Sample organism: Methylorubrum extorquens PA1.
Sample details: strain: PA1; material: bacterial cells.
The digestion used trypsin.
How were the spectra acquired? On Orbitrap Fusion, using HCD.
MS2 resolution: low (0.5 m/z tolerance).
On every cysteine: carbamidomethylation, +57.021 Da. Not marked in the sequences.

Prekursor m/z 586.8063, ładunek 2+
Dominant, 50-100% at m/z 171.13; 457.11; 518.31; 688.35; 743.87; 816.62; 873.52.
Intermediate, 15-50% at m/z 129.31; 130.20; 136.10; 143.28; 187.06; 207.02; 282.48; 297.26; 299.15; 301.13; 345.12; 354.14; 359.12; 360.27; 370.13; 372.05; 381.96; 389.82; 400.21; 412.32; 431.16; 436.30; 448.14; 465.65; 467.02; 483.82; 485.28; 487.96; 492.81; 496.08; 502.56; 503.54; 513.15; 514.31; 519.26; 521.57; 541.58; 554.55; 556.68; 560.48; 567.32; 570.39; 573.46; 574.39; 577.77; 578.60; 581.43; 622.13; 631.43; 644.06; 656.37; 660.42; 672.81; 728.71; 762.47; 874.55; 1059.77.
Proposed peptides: {"IGEGGAGLSAGQR": "99%"}
Modified residues: none
Formula: C47H81N17O18
Calculated mass: 1171.5945 Da
Mass error: +3.0 ppm
Explained intensity: 30%
Protein: Putative type I secretion system ATPase (KEC54_15400, A0A1P8QTH4)
Position in protein: 463-475
Organism: Methylorubrum extorquens
Neutral mass: 1171.598 Da
Order taken from the database: G5-A6, A10-R13
Peaks accounted for: 688.35 = y7, 816.62 = y9, 518.31 = y5, 873.52 = y10, 171.13 = b2, 1059.77 = y12, 143.28 = a2, 431.16 = y4, 577.77 = parent-H2O^2, 631.43 = y6, 519.26 = y5 13C, 485.28 = b6, 874.55 = y10 13C